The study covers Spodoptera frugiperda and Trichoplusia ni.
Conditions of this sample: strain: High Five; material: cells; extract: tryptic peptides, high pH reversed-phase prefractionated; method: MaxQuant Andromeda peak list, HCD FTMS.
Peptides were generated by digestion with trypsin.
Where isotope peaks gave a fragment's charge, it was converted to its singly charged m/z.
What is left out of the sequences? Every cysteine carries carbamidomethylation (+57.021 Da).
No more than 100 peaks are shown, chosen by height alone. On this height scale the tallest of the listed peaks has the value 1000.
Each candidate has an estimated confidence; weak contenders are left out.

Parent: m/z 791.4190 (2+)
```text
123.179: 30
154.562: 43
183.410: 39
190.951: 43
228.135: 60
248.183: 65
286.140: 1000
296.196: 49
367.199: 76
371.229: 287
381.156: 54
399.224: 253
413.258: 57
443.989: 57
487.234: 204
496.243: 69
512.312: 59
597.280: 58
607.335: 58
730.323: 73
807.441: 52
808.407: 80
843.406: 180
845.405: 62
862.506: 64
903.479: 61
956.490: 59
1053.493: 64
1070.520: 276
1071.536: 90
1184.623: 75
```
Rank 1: LGDLLNLLDQHSLM [99%]
PTMs: none | Theoretical neutral mass: 1580.8232 Da | Precursor error: +0.1 ppm | Intensity explained: 71% | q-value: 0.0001 | Protein: Glycerol-3-phosphate phosphatase-like (LOC113501275, A0A7E5WDB9) | Species: Trichoplusia ni | Precursor neutral mass: 1580.823 Da | Residues whose order the peaks leave open: L1-D3, D9-Q10, H11-M14
Peaks accounted for:
228.14,LN internal
286.14,b3
371.23,a4
381.16,DQH internal
399.22,b4
487.23,y4
512.31,b5
597.28,y5-H2O
730.32,y6
843.41,y7
956.49,y8
1053.49,y9-NH3
1070.52,y9